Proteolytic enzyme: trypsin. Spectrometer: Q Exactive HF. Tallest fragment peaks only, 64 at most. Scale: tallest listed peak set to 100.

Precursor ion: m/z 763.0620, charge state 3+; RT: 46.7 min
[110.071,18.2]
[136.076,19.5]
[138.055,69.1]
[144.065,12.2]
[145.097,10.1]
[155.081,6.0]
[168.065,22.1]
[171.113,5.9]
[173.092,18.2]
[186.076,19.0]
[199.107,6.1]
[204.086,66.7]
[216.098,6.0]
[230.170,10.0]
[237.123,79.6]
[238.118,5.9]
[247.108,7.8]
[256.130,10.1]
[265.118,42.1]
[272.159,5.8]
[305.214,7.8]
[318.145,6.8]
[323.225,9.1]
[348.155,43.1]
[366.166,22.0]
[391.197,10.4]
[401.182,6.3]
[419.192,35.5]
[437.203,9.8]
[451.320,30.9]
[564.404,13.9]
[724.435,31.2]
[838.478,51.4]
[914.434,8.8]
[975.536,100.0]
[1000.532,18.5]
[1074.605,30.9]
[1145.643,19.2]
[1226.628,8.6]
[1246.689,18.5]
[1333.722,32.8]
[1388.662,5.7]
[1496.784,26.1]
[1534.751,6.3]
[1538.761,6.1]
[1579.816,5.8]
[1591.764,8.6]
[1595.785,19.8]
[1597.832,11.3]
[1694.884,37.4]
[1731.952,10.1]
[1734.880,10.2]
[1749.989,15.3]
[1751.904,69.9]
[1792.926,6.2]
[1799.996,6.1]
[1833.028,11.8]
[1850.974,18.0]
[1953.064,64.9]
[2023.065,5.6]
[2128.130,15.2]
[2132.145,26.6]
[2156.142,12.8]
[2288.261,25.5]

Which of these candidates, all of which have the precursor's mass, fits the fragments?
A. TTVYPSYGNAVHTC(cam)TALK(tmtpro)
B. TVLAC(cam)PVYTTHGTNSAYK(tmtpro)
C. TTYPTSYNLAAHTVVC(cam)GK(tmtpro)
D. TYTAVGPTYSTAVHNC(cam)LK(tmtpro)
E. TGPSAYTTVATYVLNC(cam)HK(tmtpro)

Final answer: D, TYTAVGPTYSTAVHNC(cam)LK(tmtpro). b and y ion matches: 2 for A, 1 for B, 3 for C, 18 for D and 4 for E.

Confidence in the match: firm
Annotation:
451.320	y1
564.404	y2
724.435	y3
838.478	y4
975.536	y5
1074.605	y6
1145.643	y7
1246.689	y8
1333.722	y9
1496.784	y10
1597.832	y11
1694.884	y12
1751.904	y13
1850.974	y14
2023.065	y16
265.118	b2
366.166	b3
437.203	b4
1579.816	y11-H2O
1734.880	y13-NH3
247.108	b2-H2O
348.155	b3-H2O
419.192	b4-H2O
237.123	a2
145.097	int(TA-CO)
155.081	int(GP)
171.113	int(AV)
173.092	int(TA)
199.107	int(PT)
238.118	int(GPT-H2O)
256.130	int(GPT)
272.159	int(TAV)
110.071	Imm-H
136.076	Imm-Y
305.214	whole tag